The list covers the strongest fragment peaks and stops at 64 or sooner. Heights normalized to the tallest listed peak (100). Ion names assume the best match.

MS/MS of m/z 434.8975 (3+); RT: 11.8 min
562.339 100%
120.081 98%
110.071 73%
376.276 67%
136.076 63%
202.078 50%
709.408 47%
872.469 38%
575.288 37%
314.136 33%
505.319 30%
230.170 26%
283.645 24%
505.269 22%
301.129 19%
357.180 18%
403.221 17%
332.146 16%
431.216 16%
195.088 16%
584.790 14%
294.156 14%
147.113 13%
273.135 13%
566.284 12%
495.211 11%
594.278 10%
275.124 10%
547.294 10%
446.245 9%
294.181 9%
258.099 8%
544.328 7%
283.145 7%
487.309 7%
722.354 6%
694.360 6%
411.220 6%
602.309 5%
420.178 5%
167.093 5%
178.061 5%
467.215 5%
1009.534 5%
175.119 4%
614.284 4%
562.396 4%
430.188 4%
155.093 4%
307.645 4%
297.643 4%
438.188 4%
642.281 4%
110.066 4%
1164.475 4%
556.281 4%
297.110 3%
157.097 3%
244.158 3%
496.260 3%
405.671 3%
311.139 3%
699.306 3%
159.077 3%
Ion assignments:
Imm-H 110.071
Imm-F 120.081
Imm-Y 136.076
b2 157.097
int(GH-CO) 167.093
int(GH) 195.088
tag ion 230.170
y2-H2O 2+ 244.158
int(HY-CO) 273.135
int(HH) 275.124
int(YF-CO) 283.145
b3 294.156
b5 2+ 297.643
int(HY) 301.129
int(YF) 311.139
int(GHH) 332.146
y1 376.276
a4 403.221
b4 431.216
int(HHY) 438.188
y2-H2O 487.309
int(GHHY) 495.211
y6-H2O 2+ 496.260
y6 2+ 505.269
y2 505.319
y3-H2O 544.328
y3 562.339
a5 566.284
b5 594.278
y8 2+ 602.309
y4 709.408
y5 872.469
y6 1009.534
ID: VGHHYFGEK(tmt), near certain
PTMs: a TMT 6/10/11-plex tag on K9
Intensity explained: 71%
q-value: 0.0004
Observed mass: 1301.671 Da
Order not shown by the fragments: none

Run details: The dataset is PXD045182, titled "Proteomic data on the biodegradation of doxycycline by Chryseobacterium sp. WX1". In terms of species, the sample is from Chryseobacterium sp. P567. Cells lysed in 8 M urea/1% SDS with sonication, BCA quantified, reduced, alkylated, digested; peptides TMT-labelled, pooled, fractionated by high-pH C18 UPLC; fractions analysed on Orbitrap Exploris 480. Sample details: strain: WX1; material: cells; time: 24 h; medium: doxycycline degradation medium. Digestion enzyme: trypsin. Instrument used: Orbitrap Exploris 480. Fragmentation used: HCD.